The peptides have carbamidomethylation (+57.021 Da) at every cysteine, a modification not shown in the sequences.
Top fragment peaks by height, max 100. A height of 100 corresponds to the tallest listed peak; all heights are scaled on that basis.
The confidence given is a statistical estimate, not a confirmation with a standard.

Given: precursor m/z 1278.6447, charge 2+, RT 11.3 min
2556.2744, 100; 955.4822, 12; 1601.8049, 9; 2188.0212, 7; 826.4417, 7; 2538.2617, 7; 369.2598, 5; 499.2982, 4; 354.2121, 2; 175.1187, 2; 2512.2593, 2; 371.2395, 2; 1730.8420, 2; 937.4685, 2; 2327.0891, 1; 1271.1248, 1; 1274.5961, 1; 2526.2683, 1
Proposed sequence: VLRPPGGGSNFSLGFDEPTEQPVR
Certainty: 90%
Modifications: none; Chemical formula: C113H174N32O36; Precursor error: -0.8 ppm; Explained intensity: 93%; Bonds covered: 7 of 23; Neutral mass: 2555.275 Da
Peak labels:
175.1187 y1 +R
371.2395 y3 +PV
499.2982 y4 +Q
826.4417 y7 +PTE
955.4822 y8 +E
1274.5961 y11 +GFD
2188.0212 y21
369.2598 b3 +VLR
1601.8049 b16
1730.8420 b17 +E
354.2121 y3-NH3
937.4685 y8-H2O
2327.0891 y22-NH3
2556.2744 p

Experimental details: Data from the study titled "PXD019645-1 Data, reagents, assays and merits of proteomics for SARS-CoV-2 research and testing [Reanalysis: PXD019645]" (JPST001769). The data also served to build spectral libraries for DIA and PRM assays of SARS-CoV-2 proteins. Proteolytic enzyme: trypsin. These spectra were measured on Orbitrap Fusion Lumos.